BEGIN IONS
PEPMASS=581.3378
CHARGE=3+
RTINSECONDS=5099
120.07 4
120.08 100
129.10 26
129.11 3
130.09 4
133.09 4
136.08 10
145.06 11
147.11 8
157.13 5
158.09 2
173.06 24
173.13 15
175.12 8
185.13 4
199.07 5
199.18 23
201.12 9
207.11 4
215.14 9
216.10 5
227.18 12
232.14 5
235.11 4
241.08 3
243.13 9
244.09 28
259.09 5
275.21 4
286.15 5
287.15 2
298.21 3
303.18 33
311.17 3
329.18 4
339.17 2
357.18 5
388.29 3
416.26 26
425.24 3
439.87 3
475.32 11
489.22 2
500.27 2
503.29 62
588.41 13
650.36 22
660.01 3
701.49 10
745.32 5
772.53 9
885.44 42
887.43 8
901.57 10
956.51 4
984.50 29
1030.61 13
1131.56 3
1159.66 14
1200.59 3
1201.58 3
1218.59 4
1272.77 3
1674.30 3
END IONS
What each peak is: 244.09 (b(3)), 129.10 (y(1)-H2O), 173.06 (b(2)), 1159.66 (y(10)), 588.41 (y(5)), 1030.61 (y(9)), 475.32 (y(4)), 145.06 (a(2)), 701.49 (y(6)), 901.57 (y(8)), 772.53 (y(7)), 147.11 (y(1)), 216.10 (a(3)), 357.18 (b(4)), 329.18 (a(4)), 130.09 (y(1)-NH3), 275.21 (y(2)), 388.29 (y(3)), 298.21 (internal ALL), 339.17 (b(4)-H2O)
Proposed peptides:
1) N(deam)GALLLEEEAILSLKK: confident
Modified residues: deamidation on N1
Elemental formula: C78H136N18O26
Calculated monoisotopic mass: 1740.9873 Da
Precursor mass error: +2.4 ppm
Intensity explained: 29%
Backbone bonds with an ion: 13 of 15
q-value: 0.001
Protein: Hydroxymethylpyrimidine/phosphomethylpyrimidine kinase (thiD, O25515)
Location: 114-129
Protein's organism: Helicobacter pylori
Measured neutral mass: 1740.992 Da
Residues the ladder does not order: N1-G2

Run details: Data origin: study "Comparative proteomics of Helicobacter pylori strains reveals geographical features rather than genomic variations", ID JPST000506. The sample: organism: Helicobacter pylori. Digestion of the proteins employed trypsin.